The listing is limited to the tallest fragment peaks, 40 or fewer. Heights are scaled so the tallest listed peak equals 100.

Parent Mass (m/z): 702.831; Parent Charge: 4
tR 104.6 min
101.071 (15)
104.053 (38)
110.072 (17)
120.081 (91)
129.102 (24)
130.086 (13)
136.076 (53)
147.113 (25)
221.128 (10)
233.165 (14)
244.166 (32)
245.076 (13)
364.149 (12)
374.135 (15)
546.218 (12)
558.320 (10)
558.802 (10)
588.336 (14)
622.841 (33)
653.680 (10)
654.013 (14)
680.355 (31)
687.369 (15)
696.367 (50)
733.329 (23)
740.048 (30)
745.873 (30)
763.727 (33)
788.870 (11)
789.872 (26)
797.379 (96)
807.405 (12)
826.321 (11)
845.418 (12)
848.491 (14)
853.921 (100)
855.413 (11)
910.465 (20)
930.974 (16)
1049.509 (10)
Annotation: 147.113 = y1+ +K, 558.320 = y9++, 622.841 = y10++ +E, 680.355 = y11++ +D, 745.873 = y12++ +M, 797.379 = y13++ +C, 853.921 = y14++ +L, 910.465 = y15++ +I, 1049.509 = y17++ +DY, 855.413 = y21+++, 245.076 = b2+ +ED, 826.321 = b7+, 129.102 = y1-H2O+, 130.086 = y1-NH3+, 788.870 = y13-NH3++, 374.135 = b3-H2O+, 546.218 = b5-H2O+, 364.149 = a3+, 104.053 = imm(M), 120.081 = imm(F), 136.076 = imm(Y)
Proposed peptide: EDFATFDYILCMDESNLRDLNRK (99%)
PTMs: none; Molecular formula: C121H186N32O41S2; Calculated monoisotopic mass: 2807.2895 Da; Share of listed intensity explained: 64%; Bond coverage: 11 of 22; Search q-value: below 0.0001; From protein: Low molecular weight phosphotyrosine protein phosphatase (Acp1, Q9D358); Position in protein: 81-103; Taxon: Mus musculus; Neutral mass: 2807.295 Da; Order not fixed by the main ion series: E1-D2, F3-F6, S15-R22

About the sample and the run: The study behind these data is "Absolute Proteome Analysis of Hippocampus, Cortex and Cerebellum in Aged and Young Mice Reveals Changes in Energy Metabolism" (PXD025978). The sample was prepared from Mus musculus. Sample conditions: strain: C57BL/10J; extract: SDS lysate, MED FASP LysC and trypsin digest. Digestion was done with trypsin. For these measurements the instrument was Q Exactive HF and fragmentation was done by HCD.